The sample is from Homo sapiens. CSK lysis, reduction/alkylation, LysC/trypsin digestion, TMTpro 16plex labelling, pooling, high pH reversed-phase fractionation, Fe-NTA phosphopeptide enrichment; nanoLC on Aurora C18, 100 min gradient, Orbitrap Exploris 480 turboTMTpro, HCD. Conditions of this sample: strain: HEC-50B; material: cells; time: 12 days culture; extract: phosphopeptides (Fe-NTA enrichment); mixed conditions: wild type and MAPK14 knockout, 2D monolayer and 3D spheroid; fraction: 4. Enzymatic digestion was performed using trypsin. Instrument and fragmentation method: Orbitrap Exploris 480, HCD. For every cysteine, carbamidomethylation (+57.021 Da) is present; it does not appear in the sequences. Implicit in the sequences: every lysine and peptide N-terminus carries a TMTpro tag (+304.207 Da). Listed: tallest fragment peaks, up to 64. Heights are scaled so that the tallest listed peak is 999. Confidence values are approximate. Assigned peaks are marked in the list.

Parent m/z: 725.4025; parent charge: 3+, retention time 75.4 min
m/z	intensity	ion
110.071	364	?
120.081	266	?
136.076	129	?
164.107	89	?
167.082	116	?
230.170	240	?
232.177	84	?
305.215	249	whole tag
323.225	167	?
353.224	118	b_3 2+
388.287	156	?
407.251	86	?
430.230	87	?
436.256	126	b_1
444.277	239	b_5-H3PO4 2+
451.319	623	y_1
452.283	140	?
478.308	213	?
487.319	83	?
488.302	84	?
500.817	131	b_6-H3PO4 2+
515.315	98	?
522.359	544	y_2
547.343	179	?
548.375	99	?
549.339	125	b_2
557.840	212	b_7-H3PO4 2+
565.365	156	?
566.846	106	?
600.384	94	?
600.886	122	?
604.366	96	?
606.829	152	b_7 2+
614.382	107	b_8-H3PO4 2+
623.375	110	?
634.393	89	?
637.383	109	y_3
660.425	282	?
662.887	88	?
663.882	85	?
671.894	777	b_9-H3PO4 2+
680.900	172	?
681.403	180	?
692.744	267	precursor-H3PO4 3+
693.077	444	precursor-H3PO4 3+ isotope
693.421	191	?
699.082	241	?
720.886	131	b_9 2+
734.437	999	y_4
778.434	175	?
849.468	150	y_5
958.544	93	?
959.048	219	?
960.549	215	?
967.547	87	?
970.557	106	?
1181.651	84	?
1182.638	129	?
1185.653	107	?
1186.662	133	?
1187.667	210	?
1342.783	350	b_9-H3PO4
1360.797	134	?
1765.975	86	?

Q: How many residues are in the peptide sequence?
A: It contains 13 residues.

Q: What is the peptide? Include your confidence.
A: MLRLS[+79.9663]LNIDPDAK
Reliability: firm
Could also be: none close

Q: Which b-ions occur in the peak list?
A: b1, b2, b3, b7 and b9.